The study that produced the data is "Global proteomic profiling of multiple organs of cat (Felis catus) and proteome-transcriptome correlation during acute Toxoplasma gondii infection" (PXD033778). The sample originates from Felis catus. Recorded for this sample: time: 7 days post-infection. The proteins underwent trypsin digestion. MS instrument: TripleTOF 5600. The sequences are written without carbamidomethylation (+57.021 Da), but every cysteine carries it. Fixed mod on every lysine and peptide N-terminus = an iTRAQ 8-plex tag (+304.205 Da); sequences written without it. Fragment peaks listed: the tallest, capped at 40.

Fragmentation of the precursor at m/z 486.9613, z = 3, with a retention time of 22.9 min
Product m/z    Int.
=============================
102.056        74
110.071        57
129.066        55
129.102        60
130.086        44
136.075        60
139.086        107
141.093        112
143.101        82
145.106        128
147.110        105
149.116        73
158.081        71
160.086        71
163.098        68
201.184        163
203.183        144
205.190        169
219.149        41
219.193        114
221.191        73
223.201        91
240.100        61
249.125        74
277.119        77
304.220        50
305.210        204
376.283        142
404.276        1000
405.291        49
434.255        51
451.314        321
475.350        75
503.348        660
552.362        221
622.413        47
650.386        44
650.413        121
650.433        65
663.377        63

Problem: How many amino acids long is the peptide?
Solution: It has 7 residues.

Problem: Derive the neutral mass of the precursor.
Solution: 1457.862 Da, obtained as 3 × (m/z − 1.00728).

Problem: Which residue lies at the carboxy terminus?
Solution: Lysine (K)

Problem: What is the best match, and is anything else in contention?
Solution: VVFEQTK
Probability correct: 99%

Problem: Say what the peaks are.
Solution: cleaved tag 305.21, a1 376.28, b1 404.28, y1 451.31, a2 475.35, b2 503.35, y2 552.36, a3 622.41, b3 650.41

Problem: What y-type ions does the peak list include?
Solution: y1 and y2.

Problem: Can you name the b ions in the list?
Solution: b1, b2 and b3.

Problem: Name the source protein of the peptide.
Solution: Triosephosphate isomerase (USP5, A0ABI7XRR2), residues 984 to 990.

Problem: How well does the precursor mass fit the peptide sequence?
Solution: Calc. m/z 486.9641, error -5.7 ppm.